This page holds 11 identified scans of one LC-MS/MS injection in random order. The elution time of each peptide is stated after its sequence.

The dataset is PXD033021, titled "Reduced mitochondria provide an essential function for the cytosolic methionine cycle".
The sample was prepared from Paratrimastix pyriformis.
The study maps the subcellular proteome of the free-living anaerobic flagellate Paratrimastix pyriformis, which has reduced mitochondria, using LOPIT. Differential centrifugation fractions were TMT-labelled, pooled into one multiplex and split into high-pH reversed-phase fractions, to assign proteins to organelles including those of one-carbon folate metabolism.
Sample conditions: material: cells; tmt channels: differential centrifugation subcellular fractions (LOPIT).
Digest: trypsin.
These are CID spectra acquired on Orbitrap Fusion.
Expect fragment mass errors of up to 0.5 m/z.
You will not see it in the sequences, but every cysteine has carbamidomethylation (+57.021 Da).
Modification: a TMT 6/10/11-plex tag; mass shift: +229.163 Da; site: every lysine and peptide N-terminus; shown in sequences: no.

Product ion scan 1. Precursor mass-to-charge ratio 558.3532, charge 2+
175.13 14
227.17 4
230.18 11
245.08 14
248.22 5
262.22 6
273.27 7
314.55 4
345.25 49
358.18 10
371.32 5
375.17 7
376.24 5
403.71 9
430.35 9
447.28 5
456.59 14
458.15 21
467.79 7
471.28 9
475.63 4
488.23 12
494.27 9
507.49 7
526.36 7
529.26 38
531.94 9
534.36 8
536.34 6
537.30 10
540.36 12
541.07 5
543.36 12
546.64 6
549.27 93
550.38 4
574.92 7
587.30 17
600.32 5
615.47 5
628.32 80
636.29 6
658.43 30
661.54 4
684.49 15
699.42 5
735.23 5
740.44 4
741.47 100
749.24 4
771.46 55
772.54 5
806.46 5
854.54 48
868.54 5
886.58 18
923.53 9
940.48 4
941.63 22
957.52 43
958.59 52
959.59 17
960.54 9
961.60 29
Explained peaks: [(175.13, "y1"), (262.22, "y2"), (375.17, "y3"), (488.23, "y4"), (587.30, "y5"), (658.43, "y6"), (771.46, "y7"), (345.25, "b1"), (458.15, "b2"), (529.26, "b3"), (628.32, "b4"), (741.47, "b5"), (854.54, "b6"), (941.63, "b7"), (245.08, "y2-NH3"), (358.18, "y3-NH3"), (471.28, "y4-NH3"), (923.53, "b7-H2O"), (430.35, "a2"), (600.32, "a4"), (549.27, "parent-H2O^2+"), (772.54, "y7 iso1")]
Sequence: DLAVLLSR
Probability: 99%
RT: 109.2 min

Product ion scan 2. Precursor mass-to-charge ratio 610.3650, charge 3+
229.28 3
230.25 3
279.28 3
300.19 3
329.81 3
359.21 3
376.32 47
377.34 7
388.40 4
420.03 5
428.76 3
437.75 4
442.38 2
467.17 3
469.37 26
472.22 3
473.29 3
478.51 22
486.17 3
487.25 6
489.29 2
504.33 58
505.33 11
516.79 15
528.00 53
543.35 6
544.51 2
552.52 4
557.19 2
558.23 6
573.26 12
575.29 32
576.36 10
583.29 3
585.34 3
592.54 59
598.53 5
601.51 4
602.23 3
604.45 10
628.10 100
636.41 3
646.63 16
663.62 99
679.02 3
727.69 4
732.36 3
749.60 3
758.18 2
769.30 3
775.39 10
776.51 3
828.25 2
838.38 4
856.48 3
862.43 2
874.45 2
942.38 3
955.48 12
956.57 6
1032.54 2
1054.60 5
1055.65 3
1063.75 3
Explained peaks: [(376.32, "y1"), (504.33, "y2"), (575.29, "y3"), (646.63, "y4"), (775.39, "y5"), (874.45, "y6"), (437.75, "y6^2+"), (442.38, "b2"), (543.35, "b3"), (769.30, "b5"), (856.48, "b6"), (955.48, "b7"), (1054.60, "b8"), (528.00, "b8^2+"), (592.54, "b9^2+"), (628.10, "b10^2+"), (663.62, "b11^2+"), (469.37, "b7-H2O^2+"), (478.51, "b7^2+ or y7-H2O^2+"), (604.45, "parent-H2O^3+"), (377.34, "y1 iso1"), (505.33, "y2 iso1"), (544.51, "b3 iso1"), (576.36, "y3 iso1"), (776.51, "y5 iso1"), (956.57, "b7 iso1"), (1055.65, "b8 iso1")]
Sequence: LVTPESVVEAAQK
Probability: 99%
RT: 112.9 min

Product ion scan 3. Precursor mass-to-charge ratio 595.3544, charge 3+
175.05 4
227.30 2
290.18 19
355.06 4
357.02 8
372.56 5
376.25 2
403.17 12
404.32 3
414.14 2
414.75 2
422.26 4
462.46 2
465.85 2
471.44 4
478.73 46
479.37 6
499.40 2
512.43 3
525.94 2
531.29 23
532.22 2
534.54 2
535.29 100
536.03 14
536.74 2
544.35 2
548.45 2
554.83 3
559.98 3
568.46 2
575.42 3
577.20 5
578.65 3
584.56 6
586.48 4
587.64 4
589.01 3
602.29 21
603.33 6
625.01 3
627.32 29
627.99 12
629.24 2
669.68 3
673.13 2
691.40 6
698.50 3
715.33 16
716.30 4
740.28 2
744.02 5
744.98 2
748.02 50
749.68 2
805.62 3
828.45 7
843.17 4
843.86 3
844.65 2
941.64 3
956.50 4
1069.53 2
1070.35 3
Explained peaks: [(175.05, "y1"), (290.18, "y2"), (403.17, "y3"), (531.29, "y4"), (602.29, "y5"), (715.33, "y6"), (828.45, "y7"), (414.75, "y7^2+"), (941.64, "y8"), (471.44, "y8^2+"), (422.26, "b7^2+"), (956.50, "b8"), (478.73, "b8^2+"), (1069.53, "b9"), (535.29, "b9^2+"), (627.32, "b11^2+"), (691.40, "b12^2+"), (748.02, "b13^2+"), (404.32, "y3 iso1"), (532.22, "y4 iso1"), (603.33, "y5 iso1"), (716.30, "y6 iso1")]
Sequence: SAIDGAVLLLAQLDR
Probability: 99%
RT: 162.4 min

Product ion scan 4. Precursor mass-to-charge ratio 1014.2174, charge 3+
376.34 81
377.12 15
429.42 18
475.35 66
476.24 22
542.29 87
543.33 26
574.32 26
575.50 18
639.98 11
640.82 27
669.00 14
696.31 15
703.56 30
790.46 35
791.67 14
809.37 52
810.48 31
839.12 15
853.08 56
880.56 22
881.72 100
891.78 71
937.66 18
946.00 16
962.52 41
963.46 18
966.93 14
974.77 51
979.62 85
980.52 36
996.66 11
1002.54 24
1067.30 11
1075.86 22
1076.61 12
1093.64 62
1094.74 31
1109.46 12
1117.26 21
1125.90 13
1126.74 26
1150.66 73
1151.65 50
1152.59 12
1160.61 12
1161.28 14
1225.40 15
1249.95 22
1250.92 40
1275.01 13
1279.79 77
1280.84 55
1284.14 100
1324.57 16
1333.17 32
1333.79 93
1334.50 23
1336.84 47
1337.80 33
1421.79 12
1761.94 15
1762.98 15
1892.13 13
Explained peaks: [(376.34, "y1"), (475.35, "y2"), (574.32, "y3"), (703.56, "y4"), (790.46, "y5"), (962.52, "y7"), (1150.66, "y9"), (1421.79, "y12"), (853.08, "y14^2+"), (1761.94, "y15"), (881.72, "y15^2+"), (429.42, "b3"), (542.29, "b4"), (696.31, "b6"), (809.37, "b7"), (880.56, "b8"), (979.62, "b9"), (1279.79, "b11"), (1336.84, "b12"), (669.00, "b12^2+"), (839.12, "b15^2+"), (946.00, "b17^2+"), (1075.86, "b20^2+"), (1125.90, "b21^2+"), (1284.14, "b24^2+"), (1333.17, "b25^2+"), (1160.61, "b22-H2O^2+"), (1225.40, "b23-H2O^2+"), (974.77, "b18^2+ or y16^2+"), (1076.61, "b10-NH3 or y8-NH3"), (1093.64, "y8 or b10"), (476.24, "y2 iso1"), (543.33, "b4 iso1"), (963.46, "y7 iso1"), (980.52, "b9 iso1"), (1151.65, "y9 iso1"), (1280.84, "b11 iso1"), (1337.80, "b12 iso1"), (1762.98, "y15 iso1")]
Sequence: AAGLPGIAVNWGPWGDVGMATSEVVK
Probability: 99%
RT: 162.7 min

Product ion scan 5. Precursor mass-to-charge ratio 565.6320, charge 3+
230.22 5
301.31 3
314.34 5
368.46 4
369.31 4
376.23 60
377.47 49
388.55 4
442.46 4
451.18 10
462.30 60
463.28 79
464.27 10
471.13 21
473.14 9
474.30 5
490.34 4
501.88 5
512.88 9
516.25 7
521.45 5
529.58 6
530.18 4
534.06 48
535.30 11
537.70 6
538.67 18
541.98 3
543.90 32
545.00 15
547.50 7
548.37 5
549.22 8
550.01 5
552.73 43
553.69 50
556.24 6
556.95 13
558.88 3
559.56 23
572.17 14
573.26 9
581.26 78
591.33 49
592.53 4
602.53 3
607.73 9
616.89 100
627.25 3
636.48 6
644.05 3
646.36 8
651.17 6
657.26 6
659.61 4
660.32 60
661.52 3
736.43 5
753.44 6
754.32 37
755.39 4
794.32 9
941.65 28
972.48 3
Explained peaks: [(376.23, "y1"), (463.28, "y2"), (534.06, "y3"), (591.33, "y4"), (754.32, "y5"), (451.18, "y6^2+"), (501.88, "y7^2+"), (530.18, "y8^2+"), (301.31, "b1"), (473.14, "b3"), (636.48, "b4"), (794.32, "b6"), (941.65, "b7"), (471.13, "b7^2+"), (552.73, "b8^2+"), (581.26, "b9^2+"), (616.89, "b10^2+"), (660.32, "b11^2+"), (516.25, "y3-H2O"), (736.43, "y5-H2O"), (462.30, "b7-H2O^2+"), (543.90, "b8-H2O^2+"), (572.17, "b9-H2O^2+"), (607.73, "b10-H2O^2+"), (559.56, "parent-H2O^3+"), (464.27, "y2 iso1"), (755.39, "y5 iso1")]
Sequence: ATAYGTM[+15.9949]YGASK
Probability: 99%
RT: 63.5 min

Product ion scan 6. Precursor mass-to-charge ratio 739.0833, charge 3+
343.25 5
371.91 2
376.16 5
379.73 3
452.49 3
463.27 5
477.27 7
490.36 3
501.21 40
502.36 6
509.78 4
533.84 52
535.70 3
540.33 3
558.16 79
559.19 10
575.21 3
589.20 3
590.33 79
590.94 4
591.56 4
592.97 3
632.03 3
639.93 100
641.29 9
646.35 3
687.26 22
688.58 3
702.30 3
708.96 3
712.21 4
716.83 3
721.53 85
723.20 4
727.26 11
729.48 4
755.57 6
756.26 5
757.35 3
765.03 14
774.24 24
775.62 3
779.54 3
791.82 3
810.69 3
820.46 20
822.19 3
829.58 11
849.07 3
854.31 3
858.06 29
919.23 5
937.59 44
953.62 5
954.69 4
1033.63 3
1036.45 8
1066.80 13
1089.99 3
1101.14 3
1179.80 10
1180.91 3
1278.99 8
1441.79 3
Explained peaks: [(501.21, "y4"), (558.16, "y5"), (687.26, "y6"), (774.24, "y7"), (1036.45, "y9"), (575.21, "y10^2+"), (632.03, "y11^2+"), (688.58, "y12^2+"), (343.25, "b1"), (490.36, "b2"), (646.35, "b4"), (953.62, "b7"), (1066.80, "b8"), (533.84, "b8^2+"), (1179.80, "b9"), (590.33, "b9^2+"), (1278.99, "b10"), (639.93, "b10^2+"), (1441.79, "b11"), (721.53, "b11^2+"), (765.03, "b12^2+"), (829.58, "b13^2+"), (858.06, "b14^2+"), (540.33, "y5-H2O"), (820.46, "b13-H2O^2+"), (502.36, "y4 iso1"), (559.19, "y5 iso1"), (1180.91, "b9 iso1")]
Sequence: LFVGPPILLVYSEGPNDR
Probability: 99%
RT: 162.6 min

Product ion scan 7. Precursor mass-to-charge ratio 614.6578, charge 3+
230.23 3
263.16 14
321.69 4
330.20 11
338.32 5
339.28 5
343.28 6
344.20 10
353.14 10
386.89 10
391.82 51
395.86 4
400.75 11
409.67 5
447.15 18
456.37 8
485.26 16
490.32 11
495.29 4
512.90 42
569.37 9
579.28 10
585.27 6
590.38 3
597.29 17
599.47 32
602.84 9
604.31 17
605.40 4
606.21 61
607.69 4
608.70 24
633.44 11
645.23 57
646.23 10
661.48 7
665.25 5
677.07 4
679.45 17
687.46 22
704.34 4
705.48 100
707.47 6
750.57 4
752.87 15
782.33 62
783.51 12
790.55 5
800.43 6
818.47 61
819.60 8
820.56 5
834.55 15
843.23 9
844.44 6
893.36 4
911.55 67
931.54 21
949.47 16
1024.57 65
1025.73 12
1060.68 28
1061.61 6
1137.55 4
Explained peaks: [(338.32, "y2"), (485.26, "y3"), (645.23, "y4"), (782.33, "y5"), (391.82, "y5^2+"), (911.55, "y6"), (456.37, "y6^2+"), (1024.57, "y7"), (512.90, "y7^2+"), (1137.55, "y8"), (569.37, "y8^2+"), (677.07, "y10^2+"), (750.57, "y11^2+"), (343.28, "b1"), (490.32, "b2"), (604.31, "b3"), (705.48, "b4"), (818.47, "b5"), (931.54, "b6"), (1060.68, "b7"), (599.47, "b8^2+"), (679.45, "b9^2+"), (752.87, "b10^2+"), (834.55, "b11^2+"), (893.36, "y6-H2O"), (447.15, "y6-H2O^2+"), (687.46, "b4-H2O"), (800.43, "b5-H2O"), (590.38, "b8-H2O^2+"), (790.55, "a5"), (608.70, "parent-H2O^3+"), (605.40, "b3 iso1"), (646.23, "y4 iso1"), (783.51, "y5 iso1"), (819.60, "b5 iso1"), (1025.73, "y7 iso1"), (1061.61, "b7 iso1")]
Sequence: IFNTILEHCFYR
Probability: 99%
RT: 120.2 min

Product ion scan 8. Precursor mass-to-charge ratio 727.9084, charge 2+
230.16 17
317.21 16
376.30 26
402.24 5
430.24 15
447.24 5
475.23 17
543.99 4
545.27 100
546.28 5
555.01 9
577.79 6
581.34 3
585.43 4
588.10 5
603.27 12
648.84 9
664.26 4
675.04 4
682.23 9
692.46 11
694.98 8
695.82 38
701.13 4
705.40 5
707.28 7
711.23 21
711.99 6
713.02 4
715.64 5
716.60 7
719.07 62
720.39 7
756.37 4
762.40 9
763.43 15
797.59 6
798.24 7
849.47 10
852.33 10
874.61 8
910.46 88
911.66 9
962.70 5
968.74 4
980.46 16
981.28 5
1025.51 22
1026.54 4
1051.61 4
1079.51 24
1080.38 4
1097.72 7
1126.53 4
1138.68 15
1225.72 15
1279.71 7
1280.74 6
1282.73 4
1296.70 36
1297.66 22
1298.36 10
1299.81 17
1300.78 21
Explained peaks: [(376.30, "y1"), (475.23, "y2"), (603.27, "y3"), (763.43, "y4"), (910.46, "y5"), (1025.51, "y6"), (1138.68, "y7"), (317.21, "b1"), (430.24, "b2"), (545.27, "b3"), (692.46, "b4"), (852.33, "b5"), (980.46, "b6"), (1079.51, "b7"), (585.43, "y3-H2O"), (402.24, "a2"), (1051.61, "a7"), (719.07, "parent-H2O^2+"), (546.28, "b3 iso1"), (911.66, "y5 iso1"), (981.28, "b6 iso1"), (1026.54, "y6 iso1"), (1080.38, "b7 iso1")]
Sequence: SIDFCQVK
Probability: 99%
RT: 89.6 min

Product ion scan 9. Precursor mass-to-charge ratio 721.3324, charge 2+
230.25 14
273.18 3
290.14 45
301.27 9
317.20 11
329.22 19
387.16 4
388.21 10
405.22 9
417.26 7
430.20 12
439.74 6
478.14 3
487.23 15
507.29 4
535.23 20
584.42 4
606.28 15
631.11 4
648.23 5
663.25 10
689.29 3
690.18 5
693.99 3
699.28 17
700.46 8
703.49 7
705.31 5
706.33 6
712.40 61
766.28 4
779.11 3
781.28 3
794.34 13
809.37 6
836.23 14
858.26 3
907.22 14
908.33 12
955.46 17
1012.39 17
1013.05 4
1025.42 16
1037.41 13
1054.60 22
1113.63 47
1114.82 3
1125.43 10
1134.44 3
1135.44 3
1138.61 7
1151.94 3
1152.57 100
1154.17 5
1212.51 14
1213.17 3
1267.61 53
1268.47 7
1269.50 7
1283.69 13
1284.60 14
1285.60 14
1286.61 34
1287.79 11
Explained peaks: [(290.14, "y2"), (405.22, "y3"), (648.23, "y5"), (779.11, "y6"), (836.23, "y7"), (907.22, "y8"), (1054.60, "y9"), (1125.43, "y10"), (317.20, "b1"), (388.21, "b2"), (535.23, "b3"), (606.28, "b4"), (663.25, "b5"), (794.34, "b6"), (1037.41, "b8"), (1152.57, "b9"), (1267.61, "b10"), (273.18, "y2-NH3"), (387.16, "y3-H2O"), (631.11, "y5-NH3"), (1134.44, "b9-H2O"), (507.29, "a3"), (766.28, "a6"), (712.40, "parent-H2O^2+"), (1268.47, "b10 iso1")]
Sequence: SAFAGMNEDDR
Probability: 99%
RT: 64.0 min

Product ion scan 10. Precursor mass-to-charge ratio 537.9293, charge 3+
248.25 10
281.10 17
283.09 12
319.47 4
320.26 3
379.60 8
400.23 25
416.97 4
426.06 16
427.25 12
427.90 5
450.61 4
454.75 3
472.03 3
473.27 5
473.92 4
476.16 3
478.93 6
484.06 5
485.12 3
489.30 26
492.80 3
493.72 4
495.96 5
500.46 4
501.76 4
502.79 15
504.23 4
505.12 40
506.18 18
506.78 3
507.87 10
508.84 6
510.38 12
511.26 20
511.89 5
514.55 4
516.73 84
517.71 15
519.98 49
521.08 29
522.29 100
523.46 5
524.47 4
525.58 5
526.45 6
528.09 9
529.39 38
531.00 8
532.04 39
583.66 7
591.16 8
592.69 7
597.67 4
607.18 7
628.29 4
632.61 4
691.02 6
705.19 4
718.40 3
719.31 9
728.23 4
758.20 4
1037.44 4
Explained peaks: [(400.23, "y4"), (426.06, "y8^2+"), (511.26, "y10^2+"), (476.16, "b2"), (591.16, "b3"), (719.31, "b12^2+"), (529.39, "b8-H2O^2+"), (532.04, "parent-H2O^3+")]
Sequence: M[+15.9949]VDNGPDTHPGAR
Probability: 85%
RT: 33.0 min

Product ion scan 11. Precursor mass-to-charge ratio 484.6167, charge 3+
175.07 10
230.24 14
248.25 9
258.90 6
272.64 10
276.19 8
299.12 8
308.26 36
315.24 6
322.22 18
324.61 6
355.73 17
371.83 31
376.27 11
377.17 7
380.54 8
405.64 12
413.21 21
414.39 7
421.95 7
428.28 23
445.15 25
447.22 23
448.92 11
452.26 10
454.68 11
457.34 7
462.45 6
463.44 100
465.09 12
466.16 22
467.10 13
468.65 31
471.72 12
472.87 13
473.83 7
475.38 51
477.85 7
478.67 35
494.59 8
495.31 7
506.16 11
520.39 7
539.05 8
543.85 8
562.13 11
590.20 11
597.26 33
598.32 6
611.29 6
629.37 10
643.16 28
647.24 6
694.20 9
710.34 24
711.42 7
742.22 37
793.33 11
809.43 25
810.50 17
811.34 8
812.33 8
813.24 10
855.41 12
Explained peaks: [(175.07, "y1"), (276.19, "y2"), (413.21, "y3"), (597.26, "y5"), (299.12, "y5^2+"), (710.34, "y6"), (355.73, "y6^2+"), (809.43, "y7"), (405.64, "y7^2+"), (454.68, "y8^2+"), (447.22, "b2"), (643.16, "b4"), (742.22, "b5"), (371.83, "b5^2+"), (855.41, "b6"), (428.28, "b6^2+"), (520.39, "b8^2+"), (466.16, "y4-H2O"), (478.67, "parent-H2O^3+"), (414.39, "y3 iso1"), (598.32, "y5 iso1"), (711.42, "y6 iso1")]
Sequence: GCPVVILAHTR
Probability: 99%
RT: 67.6 min